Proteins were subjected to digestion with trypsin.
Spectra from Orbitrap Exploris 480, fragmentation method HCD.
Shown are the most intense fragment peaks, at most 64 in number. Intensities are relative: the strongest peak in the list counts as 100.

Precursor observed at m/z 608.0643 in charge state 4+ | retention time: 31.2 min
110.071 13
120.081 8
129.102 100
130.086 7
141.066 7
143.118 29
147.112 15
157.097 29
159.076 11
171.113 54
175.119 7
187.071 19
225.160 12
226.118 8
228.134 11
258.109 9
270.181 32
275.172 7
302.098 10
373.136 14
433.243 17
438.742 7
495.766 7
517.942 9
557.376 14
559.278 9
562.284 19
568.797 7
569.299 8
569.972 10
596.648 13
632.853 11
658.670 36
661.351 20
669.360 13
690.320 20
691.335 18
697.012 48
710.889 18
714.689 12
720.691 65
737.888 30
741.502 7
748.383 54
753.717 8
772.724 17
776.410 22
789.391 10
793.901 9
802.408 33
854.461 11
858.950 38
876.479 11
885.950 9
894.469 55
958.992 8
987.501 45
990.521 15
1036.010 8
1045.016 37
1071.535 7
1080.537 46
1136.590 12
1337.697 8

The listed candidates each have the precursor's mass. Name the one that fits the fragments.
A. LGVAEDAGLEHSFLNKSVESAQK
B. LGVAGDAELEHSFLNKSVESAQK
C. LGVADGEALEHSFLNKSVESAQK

C, that is, LGVADGEALEHSFLNKSVESAQK.

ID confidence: very strong, 99%
Assignments: 110.071 immonium H, 120.081 immonium F, 129.102 y1-H2O, 130.086 y1-NH3, 141.066 internal-SA-H2O, 143.118 a2, 147.112 y1, 157.097 internal-GV, 159.076 internal-SA, 171.113 b2, 187.071 internal-AD, 228.134 internal-LN, 258.109 internal-GEA, 270.181 b3, 275.172 y2, 302.098 internal-DGE, 373.136 internal-ADGE, 433.243 y4, 438.742 y8++, 495.766 y9++, 562.284 y5, 596.648 y16+++, 658.670 y18+++, 661.351 y6, 669.360 y12++, 697.012 y19+++, 720.691 y20+++, 737.888 y13++, 748.383 y7, 753.717 y21+++, 772.724 y22+++, 793.901 y14-NH3++, 802.408 y14++, 858.950 y15++, 876.479 y8, 885.950 y16-NH3++, 894.469 y16++, 958.992 y17++, 987.501 y18++, 990.521 y9, 1036.010 y19-H2O++, 1045.016 y19++, 1071.535 y20-H2O++, 1080.537 y20++, 1337.697 y12